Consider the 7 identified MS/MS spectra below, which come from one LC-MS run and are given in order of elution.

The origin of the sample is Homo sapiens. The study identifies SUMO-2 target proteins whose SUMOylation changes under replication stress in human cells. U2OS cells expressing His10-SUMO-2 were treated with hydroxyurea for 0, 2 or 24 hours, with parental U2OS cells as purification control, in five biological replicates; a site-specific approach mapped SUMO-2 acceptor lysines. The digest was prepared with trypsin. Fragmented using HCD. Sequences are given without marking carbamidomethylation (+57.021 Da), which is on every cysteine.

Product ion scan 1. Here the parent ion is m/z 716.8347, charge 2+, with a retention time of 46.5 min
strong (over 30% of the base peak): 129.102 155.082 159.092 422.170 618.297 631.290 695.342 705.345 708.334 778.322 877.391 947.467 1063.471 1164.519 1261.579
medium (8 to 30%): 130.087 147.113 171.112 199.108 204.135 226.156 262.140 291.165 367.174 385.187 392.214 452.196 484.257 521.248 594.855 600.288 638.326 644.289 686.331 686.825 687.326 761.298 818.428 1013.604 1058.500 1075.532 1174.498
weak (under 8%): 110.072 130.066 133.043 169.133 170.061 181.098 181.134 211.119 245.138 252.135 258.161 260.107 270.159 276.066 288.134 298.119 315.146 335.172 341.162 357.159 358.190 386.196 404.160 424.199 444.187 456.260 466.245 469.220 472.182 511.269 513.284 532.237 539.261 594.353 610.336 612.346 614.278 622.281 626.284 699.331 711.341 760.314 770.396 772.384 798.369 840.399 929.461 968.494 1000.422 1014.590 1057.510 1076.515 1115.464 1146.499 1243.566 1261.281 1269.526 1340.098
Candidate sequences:
* [+43.0058]-KPTWVCPVCDK, probability 90%
Bonds covered: 9 of 10
Source protein: E3 SUMO-protein ligase PIAS1 (PIAS1, O75925)
Taxon: Homo sapiens
Annotated peaks:
* 147.113 = y1
* 262.140 = y2
* 422.170 = y3
* 618.297 = y5
* 778.322 = y6
* 877.391 = y7
* 1063.471 = y8
* 532.237 = y8^2+
* 1164.519 = y9
* 1261.579 = y10
* 631.290 = y10^2+
* 129.102 = y1-H2O
* 130.087 = y1-NH3
* 404.160 = y3-H2O
* 760.314 = y6-H2O
* 761.298 = y6-NH3
* 1146.499 = y9-H2O
* 1243.566 = y10-H2O
* 622.281 = y10-H2O^2+
* 252.135 = b2-NH3
* 539.261 = b4-NH3
* 638.326 = b5-NH3
* 798.369 = b6-NH3
* 171.112 = PT-CO internal
* 181.098 = PT-H2O internal
* 199.108 = PT internal
* 260.107 = VC internal
* 276.066 = CD internal
* 288.134 = TW internal
* 357.159 = VCP internal
* 367.174 = PTW-H2O internal
* 385.187 = PTW internal
* 484.257 = PTWV internal
* 644.289 = PTWVC internal
* 133.043 = imm(C(cam))
* 159.092 = imm(W)

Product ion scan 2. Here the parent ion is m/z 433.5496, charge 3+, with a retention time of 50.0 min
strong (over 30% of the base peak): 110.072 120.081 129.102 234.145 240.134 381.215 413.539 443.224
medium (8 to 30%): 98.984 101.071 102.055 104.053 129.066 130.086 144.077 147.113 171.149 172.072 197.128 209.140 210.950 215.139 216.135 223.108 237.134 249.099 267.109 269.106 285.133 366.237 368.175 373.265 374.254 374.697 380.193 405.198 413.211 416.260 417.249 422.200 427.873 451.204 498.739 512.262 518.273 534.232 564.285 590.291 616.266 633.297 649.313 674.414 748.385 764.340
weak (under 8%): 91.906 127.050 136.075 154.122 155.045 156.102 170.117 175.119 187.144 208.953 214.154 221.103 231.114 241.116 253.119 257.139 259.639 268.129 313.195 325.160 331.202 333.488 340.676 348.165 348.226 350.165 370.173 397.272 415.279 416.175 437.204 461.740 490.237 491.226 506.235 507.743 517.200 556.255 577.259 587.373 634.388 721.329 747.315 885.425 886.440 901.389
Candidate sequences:
* [+43.0058]-QLEHVMHFSK, probability 99%
Bonds covered: 9 of 9
Source protein: Transcription intermediary factor 1-alpha (TRIM24, O15164)
Taxon: Homo sapiens
Annotated peaks:
* 147.113 = y1
* 234.145 = y2
* 381.215 = y3
* 518.273 = y4
* 259.639 = y4^2+
* 649.313 = y5
* 325.160 = y5^2+
* 748.385 = y6
* 374.697 = y6^2+
* 443.224 = y7^2+
* 507.743 = y8^2+
* 564.285 = y9^2+
* 172.072 = b1
* 129.102 = y1-H2O
* 130.086 = y1-NH3
* 216.135 = y2-H2O
* 498.739 = y8-H2O^2+
* 268.129 = b2-NH3
* 534.232 = b4-NH3
* 633.297 = b5-NH3
* 764.340 = b6-NH3
* 901.389 = b7-NH3
* 451.204 = b7-NH3^2+
* 144.077 = a1
* 427.873 = prec-NH3^3+
* 209.140 = HV-CO internal
* 237.134 = HV internal
* 249.099 = EH-H2O internal
* 257.139 = HF-CO internal
* 267.109 = EH internal
* 269.106 = MH internal
* 285.133 = HF internal
* 368.175 = HVM internal
* 380.193 = LEH internal
* 416.175 = MHF internal
* 101.071 = imm(Q)
* 102.055 = imm(E)
* 104.053 = imm(M)
* 110.072 = imm(H)
* 120.081 = imm(F)

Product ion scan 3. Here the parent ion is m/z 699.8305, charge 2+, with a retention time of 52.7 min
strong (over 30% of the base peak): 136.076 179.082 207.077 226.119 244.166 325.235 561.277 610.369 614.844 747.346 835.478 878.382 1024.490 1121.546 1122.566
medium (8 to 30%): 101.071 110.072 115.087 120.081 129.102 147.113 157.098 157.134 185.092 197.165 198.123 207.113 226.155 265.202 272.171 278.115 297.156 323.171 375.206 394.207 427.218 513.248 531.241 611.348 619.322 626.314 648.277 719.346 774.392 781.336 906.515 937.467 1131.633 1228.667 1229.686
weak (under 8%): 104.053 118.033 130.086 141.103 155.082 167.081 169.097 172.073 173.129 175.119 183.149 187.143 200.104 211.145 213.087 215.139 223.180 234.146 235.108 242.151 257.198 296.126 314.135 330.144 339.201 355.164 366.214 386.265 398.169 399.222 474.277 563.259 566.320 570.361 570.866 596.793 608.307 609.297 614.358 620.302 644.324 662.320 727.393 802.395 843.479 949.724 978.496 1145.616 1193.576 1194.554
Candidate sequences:
* [+43.0058]-YAPSYYHVMPK, probability 99%
Bonds covered: 9 of 10
Source protein: ATPase family AAA domain-containing protein 2 (ATAD2, Q6PL18)
Taxon: Homo sapiens
Annotated peaks:
* 147.113 = y1
* 244.166 = y2
* 375.206 = y3
* 474.277 = y4
* 774.392 = y6
* 937.467 = y7
* 1024.490 = y8
* 1121.546 = y9
* 561.277 = y9^2+
* 596.793 = y10^2+
* 207.077 = b1
* 278.115 = b2
* 129.102 = y1-H2O
* 130.086 = y1-NH3
* 226.155 = y2-H2O
* 179.082 = a1
* 531.241 = YHVM internal
* 563.259 = YYHV internal
* 648.277 = PSYYH internal
* 747.346 = PSYYHV internal
* 104.053 = imm(M)
* 110.072 = imm(H)
* 136.076 = imm(Y)

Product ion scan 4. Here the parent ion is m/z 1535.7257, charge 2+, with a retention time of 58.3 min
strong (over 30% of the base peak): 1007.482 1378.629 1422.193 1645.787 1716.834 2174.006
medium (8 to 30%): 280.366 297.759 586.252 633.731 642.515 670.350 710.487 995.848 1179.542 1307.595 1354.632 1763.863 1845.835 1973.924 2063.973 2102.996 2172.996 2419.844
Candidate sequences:
* [+42.0106]-ADGKGDAAAVAGAGAEAPAVAGAGDGVETESMVR, probability 90%
Bonds covered: 9 of 33
Source protein: Zinc finger protein Rlf (RLF, Q13129)
Taxon: Homo sapiens
Annotated peaks:
* 1007.482 = y9
* 1179.542 = y11
* 1307.595 = y13
* 1378.629 = y14
* 1645.787 = y17
* 1716.834 = y18
* 1973.924 = y21
* 2172.996 = y24
* 586.252 = b6
* 1354.632 = b16
* 1763.863 = b21
* 2063.973 = b25
* 2102.996 = b26-H2O
* 2174.006 = y24 isotope

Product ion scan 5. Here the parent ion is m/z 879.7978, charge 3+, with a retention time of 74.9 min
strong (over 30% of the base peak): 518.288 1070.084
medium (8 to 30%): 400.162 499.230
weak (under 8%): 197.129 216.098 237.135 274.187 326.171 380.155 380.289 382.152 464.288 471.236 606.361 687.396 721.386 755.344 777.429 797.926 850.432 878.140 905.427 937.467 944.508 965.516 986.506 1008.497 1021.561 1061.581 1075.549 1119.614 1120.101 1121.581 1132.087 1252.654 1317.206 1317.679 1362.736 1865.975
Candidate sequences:
* FDHVPLATPNGDVLIRDLNFEVR, probability 90%
Bonds covered: 6 of 22
Source protein: ATP-binding cassette sub-family D member 3 (ABCD3, P28288)
Taxon: Homo sapiens
Annotated peaks:
* 274.187 = y2
* 777.429 = y6
* 687.396 = y11^2+
* 1021.561 = y18^2+
* 1070.084 = y19^2+
* 1119.614 = y20^2+
* 400.162 = b3
* 499.230 = b4
* 1061.581 = y19-NH3^2+
* 382.152 = b3-H2O
* 471.236 = a4

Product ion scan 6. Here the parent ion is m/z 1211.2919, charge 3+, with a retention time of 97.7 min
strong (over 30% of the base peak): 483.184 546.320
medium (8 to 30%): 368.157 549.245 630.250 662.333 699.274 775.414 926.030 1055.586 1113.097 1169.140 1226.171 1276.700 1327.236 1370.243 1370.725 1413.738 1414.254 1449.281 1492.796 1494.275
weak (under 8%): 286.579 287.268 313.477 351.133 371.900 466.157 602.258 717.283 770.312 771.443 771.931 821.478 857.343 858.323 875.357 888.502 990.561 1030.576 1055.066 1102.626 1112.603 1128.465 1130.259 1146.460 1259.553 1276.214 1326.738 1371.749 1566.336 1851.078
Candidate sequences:
* QQQDFSASSTTILDEEPIVNRGLAAALLLCQNK as its M+1 isotope, probability 90%
Bonds covered: 18 of 32
Source protein: U4/U6.U5 tri-snRNP-associated protein 1 (SART1, O43290)
Taxon: Homo sapiens
Annotated peaks:
* 549.245 = y4
* 662.333 = y5
* 775.414 = y6
* 888.502 = y7
* 1030.576 = y9
* 771.443 = y14^2+
* 1851.078 = y17
* 926.030 = y17^2+
* 990.561 = y18^2+
* 1055.066 = y19^2+
* 1112.603 = y20^2+
* 1169.140 = y21^2+
* 1276.214 = y23^2+
* 1326.738 = y24^2+
* 1370.243 = y25^2+
* 1413.738 = y26^2+
* 1449.281 = y27^2+
* 1492.796 = y28^2+
* 1566.336 = y29^2+
* 368.157 = b3-NH3
* 483.184 = b4-NH3
* 630.250 = b5-NH3
* 717.283 = b6-NH3
* 875.357 = b8-NH3
* 1113.097 = y20^2+ isotope
* 1327.236 = y24^2+ isotope

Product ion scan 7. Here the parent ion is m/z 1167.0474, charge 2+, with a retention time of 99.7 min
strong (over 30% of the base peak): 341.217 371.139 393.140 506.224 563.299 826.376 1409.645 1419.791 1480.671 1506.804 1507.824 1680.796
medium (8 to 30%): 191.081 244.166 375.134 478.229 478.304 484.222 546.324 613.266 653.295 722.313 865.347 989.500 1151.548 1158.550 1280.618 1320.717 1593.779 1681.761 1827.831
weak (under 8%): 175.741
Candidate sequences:
* [+43.0058]-FSDLFSLAEEYEDSSTKPPK, probability 99%
Bonds covered: 11 of 19
Source protein: Integrator complex subunit 3 (INTS3, Q68E01)
Taxon: Homo sapiens
Annotated peaks:
* 244.166 = y2
* 341.217 = y3
* 1151.548 = y10
* 1280.618 = y11
* 1409.645 = y12
* 1480.671 = y13
* 1593.779 = y14
* 1680.796 = y15
* 191.081 = b1
* 393.140 = b3
* 506.224 = b4
* 653.295 = b5
* 375.134 = b3-H2O
* 722.313 = b6-H2O
* 478.229 = a4
* 1158.550 = prec-NH3^2+